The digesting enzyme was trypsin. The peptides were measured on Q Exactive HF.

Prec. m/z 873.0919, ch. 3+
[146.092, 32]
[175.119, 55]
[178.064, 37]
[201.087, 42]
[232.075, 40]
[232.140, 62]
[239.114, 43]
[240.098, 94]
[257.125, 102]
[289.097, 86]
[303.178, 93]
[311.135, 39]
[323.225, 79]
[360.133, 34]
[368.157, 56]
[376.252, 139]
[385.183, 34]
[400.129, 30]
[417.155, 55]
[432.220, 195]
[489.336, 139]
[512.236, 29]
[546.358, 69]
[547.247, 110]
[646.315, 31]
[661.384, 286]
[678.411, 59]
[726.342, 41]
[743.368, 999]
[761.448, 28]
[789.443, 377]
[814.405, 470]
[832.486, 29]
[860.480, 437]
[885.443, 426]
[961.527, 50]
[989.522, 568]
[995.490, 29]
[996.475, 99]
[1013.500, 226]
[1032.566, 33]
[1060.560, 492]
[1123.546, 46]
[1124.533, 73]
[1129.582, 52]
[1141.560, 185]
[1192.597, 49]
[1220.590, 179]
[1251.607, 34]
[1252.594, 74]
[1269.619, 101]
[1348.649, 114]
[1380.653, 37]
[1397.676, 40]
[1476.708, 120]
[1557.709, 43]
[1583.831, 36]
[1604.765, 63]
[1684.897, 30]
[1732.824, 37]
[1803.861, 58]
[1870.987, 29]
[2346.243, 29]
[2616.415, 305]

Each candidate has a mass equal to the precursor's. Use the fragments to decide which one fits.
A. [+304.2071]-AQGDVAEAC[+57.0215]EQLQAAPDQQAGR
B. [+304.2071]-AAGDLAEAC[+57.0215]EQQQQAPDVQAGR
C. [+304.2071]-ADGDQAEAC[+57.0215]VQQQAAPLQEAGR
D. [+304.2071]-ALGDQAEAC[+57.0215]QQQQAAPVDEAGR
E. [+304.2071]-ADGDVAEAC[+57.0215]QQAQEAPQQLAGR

D fits best.

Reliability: secure
Peaks accounted for: 175.12 = y1; 201.09 = int(AE); 232.08 = int(AC[+57.0215]); 232.14 = y2; 257.13 = int(QQ); 289.10 = int(C[+57.0215]Q); 303.18 = y3; 360.13 = int(AC[+57.0215]Q); 376.25 = b1; 385.18 = int(QQQ); 417.16 = int(C[+57.0215]QQ); 432.22 = y4; 489.34 = b2; 512.24 = int(PVDEA); 546.36 = b3; 547.25 = y5; 646.32 = y6; 661.38 = b4; 726.34 = y7-NH3; 743.37 = y7; 761.45 = a5; 789.44 = b5; 814.41 = y8; 832.49 = a6; 860.48 = b6; 885.44 = y9; 961.53 = a7; 989.52 = b7; 995.49 = y10-H2O; 996.48 = y10-NH3; 1013.50 = y10; 1032.57 = a8; 1060.56 = b8; 1123.55 = y11-H2O; 1124.53 = y11-NH3; 1141.56 = y11; 1192.60 = a9; 1220.59 = b9; 1251.61 = y12-H2O; 1252.59 = y12-NH3; 1269.62 = y12; 1348.65 = b10; 1380.65 = y13-NH3; 1397.68 = y13; 1476.71 = b11; 1557.71 = y14; 1604.77 = b12; 1732.82 = b13; 1803.86 = b14